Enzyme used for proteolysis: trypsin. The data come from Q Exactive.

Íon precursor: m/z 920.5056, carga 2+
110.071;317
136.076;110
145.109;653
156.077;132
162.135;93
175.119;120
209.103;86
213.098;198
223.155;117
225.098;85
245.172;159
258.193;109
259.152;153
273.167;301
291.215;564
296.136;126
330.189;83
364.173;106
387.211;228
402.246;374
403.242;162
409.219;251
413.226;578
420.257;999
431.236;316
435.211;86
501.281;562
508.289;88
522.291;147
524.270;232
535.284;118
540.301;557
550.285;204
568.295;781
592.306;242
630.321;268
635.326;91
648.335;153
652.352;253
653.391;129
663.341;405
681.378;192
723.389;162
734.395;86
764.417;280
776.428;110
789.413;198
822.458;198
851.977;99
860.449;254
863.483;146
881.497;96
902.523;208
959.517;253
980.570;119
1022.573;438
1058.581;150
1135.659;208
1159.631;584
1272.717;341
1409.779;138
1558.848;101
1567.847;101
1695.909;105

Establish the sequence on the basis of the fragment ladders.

The uncharged mass of the precursor at m/z 920.5056 (2+) is 1838.997 Da.

y ladder as read from the C-terminus, with water plus a proton (19.018) as the base:
y1 156.077: +137.059 = H
y2 213.098: +57.021 = G
y4 409.219: +196.121 = a gap that may be P + V (this step gives no order)
y6 652.352: +243.133 = a gap that may be R + S (this step gives no order)
y7 789.413: +137.061 = H
y8 860.449: +71.036 = A
y9 959.517: +99.068 = V
y10 1058.581: +99.064 = V
y11 1159.631: +101.050 = T
y12 1272.717: +113.086 = L/I
y13 1409.779: +137.062 = H
y15 1567.847: +158.068 = a gap that may be A + S, or G + T (this step gives no order)
From the end of the y ladder to the whole peptide (MH+): 272.16 = Q with the terminal +144.10

Reading the b ions from the N-terminus, with a proton (1.007) as the start:
b1 273.167: +272.160 = Q with the terminal +144.10
b2 330.189: +57.022 = G
b3 431.236: +101.047 = T
b4 568.295: +137.059 = H
b5 681.378: +113.083 = L/I
b7 881.497: +200.119 = a gap that may be L/I + S, or T + V (this step gives no order)
b8 980.570: +99.073 = V

Sequence with mass gaps: [iTRAQ4plex]-QGTHLTVVAH(243.133 Da)(196.121 Da)GH. Mass does not tell L from I, so L stands for either.

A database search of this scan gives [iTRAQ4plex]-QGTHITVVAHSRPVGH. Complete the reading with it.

243.133: SR, 243.133 by calculation
196.121: PV, 196.121 by calculation
The peptide's calculated mass is 1838.999 Da.

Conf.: almost certain
Annotated peaks:
- 110.07: Imm-H
- 145.11: whole tag
- 156.08: y1
- 209.10: internal-AH
- 213.10: y2
- 225.10: internal-HS
- 245.17: a1
- 273.17: b1
- 296.14: internal-GTH
- 330.19: b2
- 403.24: a3
- 409.22: y4
- 413.23: b3-18
- 431.24: b3
- 540.30: a4
- 550.29: b4-18
- 568.30: b4
- 635.33: y6-17
- 652.35: y6
- 681.38: b5
- 764.42: b6-18
- 789.41: y7
- 860.45: y8
- 863.48: b7-18
- 881.50: b7
- 959.52: y9
- 980.57: b8
- 1058.58: y10
- 1159.63: y11
- 1272.72: y12
- 1409.78: y13
- 1567.85: y15